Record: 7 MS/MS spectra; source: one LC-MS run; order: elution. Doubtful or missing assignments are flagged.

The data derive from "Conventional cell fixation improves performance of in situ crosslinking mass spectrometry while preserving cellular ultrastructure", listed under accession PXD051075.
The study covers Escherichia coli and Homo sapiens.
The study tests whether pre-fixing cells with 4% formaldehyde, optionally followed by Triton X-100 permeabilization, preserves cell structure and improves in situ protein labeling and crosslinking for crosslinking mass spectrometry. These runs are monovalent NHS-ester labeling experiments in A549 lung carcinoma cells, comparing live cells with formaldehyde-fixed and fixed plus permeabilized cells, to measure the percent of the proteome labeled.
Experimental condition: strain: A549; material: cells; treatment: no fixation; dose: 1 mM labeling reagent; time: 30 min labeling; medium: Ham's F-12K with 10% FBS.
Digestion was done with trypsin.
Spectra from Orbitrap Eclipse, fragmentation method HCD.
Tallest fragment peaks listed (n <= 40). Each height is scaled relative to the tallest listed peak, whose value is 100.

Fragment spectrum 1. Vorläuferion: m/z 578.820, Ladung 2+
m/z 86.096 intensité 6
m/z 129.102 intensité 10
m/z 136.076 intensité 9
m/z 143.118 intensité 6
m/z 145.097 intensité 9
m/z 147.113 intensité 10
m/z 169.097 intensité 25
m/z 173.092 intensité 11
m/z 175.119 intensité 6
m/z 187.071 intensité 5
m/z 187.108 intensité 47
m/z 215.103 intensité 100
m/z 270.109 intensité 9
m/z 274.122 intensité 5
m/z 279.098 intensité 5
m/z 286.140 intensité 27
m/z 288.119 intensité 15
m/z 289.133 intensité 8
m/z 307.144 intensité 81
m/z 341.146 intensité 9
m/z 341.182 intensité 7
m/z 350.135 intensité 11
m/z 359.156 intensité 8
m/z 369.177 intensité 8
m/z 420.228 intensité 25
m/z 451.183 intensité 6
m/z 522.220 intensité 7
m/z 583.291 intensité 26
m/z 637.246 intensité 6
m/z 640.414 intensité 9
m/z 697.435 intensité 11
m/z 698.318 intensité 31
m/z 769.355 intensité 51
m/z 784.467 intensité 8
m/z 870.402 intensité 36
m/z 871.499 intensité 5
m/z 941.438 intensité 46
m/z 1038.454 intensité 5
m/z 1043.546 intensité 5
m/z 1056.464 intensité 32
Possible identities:
  LGDSSGPALK[Propionyl]R (tentative, 40%)
Assigned peaks: 86.096 (L/I immonium) | 143.118 (a2) | 175.119 (y1) | 286.140 (b3) | 640.414 (y5) | 697.435 (y6) | 784.467 (y7) | 871.499 (y8) | 1043.546 (y10)

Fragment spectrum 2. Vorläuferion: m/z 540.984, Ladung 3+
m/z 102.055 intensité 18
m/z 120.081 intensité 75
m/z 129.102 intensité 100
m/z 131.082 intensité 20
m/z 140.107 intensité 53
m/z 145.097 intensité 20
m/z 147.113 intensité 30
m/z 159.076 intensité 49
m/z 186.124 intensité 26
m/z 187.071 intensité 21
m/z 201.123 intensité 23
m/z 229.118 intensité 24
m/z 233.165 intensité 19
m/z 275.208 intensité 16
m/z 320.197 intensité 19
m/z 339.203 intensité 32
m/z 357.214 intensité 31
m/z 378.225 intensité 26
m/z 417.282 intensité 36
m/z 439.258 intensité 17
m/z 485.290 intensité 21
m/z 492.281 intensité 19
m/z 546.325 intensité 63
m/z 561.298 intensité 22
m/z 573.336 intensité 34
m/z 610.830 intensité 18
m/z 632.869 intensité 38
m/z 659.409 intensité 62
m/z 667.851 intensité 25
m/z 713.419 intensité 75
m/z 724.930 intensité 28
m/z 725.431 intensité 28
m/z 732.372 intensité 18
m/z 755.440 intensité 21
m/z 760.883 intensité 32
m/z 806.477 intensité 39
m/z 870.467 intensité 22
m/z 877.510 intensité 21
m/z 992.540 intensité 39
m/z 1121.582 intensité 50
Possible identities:
  ATK[Propionyl]YFLKPEVLQK (tentative, 40%)
Assigned peaks: 102.055 (E immonium) | 120.081 (F immonium) | 129.102 (y1-H2O) | 145.097 (a2) | 147.113 (y1) | 339.203 (b3-H2O) | 357.214 (b3) | 439.258 (int PEVL) | 632.869 (y10(2+)) | 713.419 (y6) | 724.930 (y11(2+)) | 725.431 (y11(2+) isotope)

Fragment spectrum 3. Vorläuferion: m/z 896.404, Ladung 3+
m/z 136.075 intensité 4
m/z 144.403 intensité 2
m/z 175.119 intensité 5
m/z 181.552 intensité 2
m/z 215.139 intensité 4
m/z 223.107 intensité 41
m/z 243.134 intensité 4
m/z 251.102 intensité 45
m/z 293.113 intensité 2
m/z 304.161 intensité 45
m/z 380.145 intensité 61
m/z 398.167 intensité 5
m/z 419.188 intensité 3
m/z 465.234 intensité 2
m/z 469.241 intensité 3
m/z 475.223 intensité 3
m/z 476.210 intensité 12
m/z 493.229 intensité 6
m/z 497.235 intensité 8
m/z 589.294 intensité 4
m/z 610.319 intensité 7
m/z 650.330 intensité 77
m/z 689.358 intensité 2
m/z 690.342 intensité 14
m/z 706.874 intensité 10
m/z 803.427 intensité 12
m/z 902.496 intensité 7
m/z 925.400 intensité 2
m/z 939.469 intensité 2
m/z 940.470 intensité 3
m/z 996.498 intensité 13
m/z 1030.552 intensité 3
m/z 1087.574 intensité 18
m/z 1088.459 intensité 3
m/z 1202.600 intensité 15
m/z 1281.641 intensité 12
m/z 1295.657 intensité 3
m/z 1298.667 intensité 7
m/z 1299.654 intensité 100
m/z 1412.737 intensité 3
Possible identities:
  LEDFFARN[Deamidated]SYVAGQYDDAASYQR (speculative, 30%)
Assigned peaks: 136.075 (Y immonium) | 175.119 (y1) | 215.139 (a2) | 243.134 (b2) | 925.400 (y8) | 1088.459 (y9)

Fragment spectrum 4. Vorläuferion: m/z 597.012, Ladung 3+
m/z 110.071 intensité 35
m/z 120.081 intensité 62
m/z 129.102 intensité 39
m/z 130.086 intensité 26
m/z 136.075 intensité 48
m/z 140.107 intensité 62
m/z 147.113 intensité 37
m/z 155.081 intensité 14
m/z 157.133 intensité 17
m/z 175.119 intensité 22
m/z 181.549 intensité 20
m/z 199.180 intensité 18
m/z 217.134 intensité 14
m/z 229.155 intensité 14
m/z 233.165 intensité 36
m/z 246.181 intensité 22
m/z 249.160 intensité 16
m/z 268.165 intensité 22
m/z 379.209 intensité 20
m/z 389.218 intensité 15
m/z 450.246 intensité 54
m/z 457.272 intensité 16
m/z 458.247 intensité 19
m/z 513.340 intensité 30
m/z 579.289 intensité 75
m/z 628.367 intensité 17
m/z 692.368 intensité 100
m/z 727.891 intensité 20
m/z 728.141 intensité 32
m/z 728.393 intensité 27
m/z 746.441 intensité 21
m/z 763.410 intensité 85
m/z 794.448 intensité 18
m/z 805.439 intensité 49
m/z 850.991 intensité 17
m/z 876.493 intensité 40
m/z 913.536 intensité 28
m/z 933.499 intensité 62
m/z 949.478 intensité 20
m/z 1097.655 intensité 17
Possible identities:
  SKALEVTK[Propionyl]LAIEAGFR (good, 90%)
Chemical formula: C81H137N21O24
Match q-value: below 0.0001
Assigned peaks: 120.081 (F immonium) | 175.119 (y1) | 379.209 (y3) | 450.246 (y4) | 457.272 (b8(2+)) | 579.289 (y5) | 628.367 (b6) | 692.368 (y6) | 763.410 (y7) | 876.493 (y8) | 913.536 (b8) | 1097.655 (b10)

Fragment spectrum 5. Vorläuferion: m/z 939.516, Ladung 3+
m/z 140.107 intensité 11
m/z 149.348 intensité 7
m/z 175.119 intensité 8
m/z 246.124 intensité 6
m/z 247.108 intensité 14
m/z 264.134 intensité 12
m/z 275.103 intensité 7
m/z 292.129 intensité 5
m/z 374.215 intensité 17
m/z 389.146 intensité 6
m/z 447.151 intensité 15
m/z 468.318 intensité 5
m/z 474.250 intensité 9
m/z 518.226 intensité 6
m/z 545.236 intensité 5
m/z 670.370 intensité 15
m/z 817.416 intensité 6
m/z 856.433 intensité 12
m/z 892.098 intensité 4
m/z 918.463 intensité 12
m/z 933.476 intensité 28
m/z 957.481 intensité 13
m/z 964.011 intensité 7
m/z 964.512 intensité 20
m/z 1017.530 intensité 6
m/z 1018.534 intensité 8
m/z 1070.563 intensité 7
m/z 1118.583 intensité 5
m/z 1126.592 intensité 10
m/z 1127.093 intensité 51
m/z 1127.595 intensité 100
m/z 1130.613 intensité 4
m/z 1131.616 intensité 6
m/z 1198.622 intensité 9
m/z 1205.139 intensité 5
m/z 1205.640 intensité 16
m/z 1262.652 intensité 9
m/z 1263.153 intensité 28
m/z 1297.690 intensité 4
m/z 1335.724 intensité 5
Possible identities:
  VLAK[Propionyl]PQNTAEVQK[Propionyl]VQLTGEPVPMAR (speculative, 35%)
Assigned peaks: 175.119 (y1) | 468.318 (b4) | 474.250 (y4) | 670.370 (y6) | 856.433 (y8) | 957.481 (y9) | 1070.563 (y10) | 1126.592 (y20(2+)) | 1198.622 (y11) | 1297.690 (y12) | 1335.724 (b12)

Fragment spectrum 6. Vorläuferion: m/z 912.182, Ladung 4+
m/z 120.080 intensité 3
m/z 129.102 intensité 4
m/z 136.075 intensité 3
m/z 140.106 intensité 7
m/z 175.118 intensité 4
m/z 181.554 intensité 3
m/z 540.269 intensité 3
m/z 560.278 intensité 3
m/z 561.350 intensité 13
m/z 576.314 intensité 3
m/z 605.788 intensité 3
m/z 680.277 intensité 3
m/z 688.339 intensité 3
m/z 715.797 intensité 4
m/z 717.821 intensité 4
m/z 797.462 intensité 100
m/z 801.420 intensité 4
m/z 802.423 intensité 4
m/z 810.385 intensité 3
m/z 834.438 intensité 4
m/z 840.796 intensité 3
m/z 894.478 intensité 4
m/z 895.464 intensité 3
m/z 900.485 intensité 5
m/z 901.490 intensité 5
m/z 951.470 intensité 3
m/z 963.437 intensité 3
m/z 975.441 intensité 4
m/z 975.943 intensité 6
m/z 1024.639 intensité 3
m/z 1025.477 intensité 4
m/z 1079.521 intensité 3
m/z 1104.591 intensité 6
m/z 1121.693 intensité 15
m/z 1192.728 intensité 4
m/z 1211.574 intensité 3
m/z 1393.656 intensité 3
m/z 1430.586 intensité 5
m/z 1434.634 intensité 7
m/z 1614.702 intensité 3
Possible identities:
  DVMQNHLLQMLC[Carbamidomethyl]LVAMEK[Carboxymethyl]PASTNSDDVRDEK (speculative, 35%)
Assigned peaks: 129.102 (y1-H2O) | 540.269 (b9(2+)) | 605.788 (b10(2+)) | 810.385 (y14(2+)) | 951.470 (b8) | 963.437 (y8) | 975.943 (y17(2+)) | 1025.477 (y18(2+)) | 1079.521 (b9) | 1434.634 (b25-NH3(2+))

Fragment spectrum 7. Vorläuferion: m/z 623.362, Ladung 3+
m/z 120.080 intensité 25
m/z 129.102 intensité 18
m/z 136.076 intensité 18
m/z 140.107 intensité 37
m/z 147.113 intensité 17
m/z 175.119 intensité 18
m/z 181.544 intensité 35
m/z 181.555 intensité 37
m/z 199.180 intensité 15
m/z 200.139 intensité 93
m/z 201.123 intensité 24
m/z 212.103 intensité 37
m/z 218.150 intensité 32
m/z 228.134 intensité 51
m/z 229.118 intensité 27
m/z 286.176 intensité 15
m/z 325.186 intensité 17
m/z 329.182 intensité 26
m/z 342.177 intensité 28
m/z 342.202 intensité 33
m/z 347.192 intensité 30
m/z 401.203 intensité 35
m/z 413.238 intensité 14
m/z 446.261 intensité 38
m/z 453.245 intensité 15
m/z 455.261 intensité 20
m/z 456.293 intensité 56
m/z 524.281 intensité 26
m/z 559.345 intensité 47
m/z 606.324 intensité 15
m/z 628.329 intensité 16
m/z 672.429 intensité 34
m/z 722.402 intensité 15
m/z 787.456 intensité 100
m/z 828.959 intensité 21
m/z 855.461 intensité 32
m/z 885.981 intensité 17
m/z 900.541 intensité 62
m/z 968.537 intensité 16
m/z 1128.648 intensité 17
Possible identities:
  NINITK[Propionyl]DLLDLLVEAK (good, 90%)
Chemical formula: C84H146N20O27
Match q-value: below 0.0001
Assigned peaks: 129.102 (y1-H2O) | 147.113 (y1) | 200.139 (a2) | 201.123 (y2-NH3) | 218.150 (y2) | 228.134 (b2) | 229.118 (int DL) | 286.176 (int TK[Propionyl]) | 329.182 (y3-H2O) | 342.177 (b3) | 342.202 (int DLL) | 347.192 (y3) | 401.203 (int TK[Propionyl]D) | 413.238 (int K[Propionyl]DL) | 446.261 (y4) | 455.261 (b4) | 559.345 (y5) | 672.429 (y6) | 787.456 (y7) | 855.461 (b7) | 900.541 (y8) | 968.537 (b8) | 1128.648 (y10)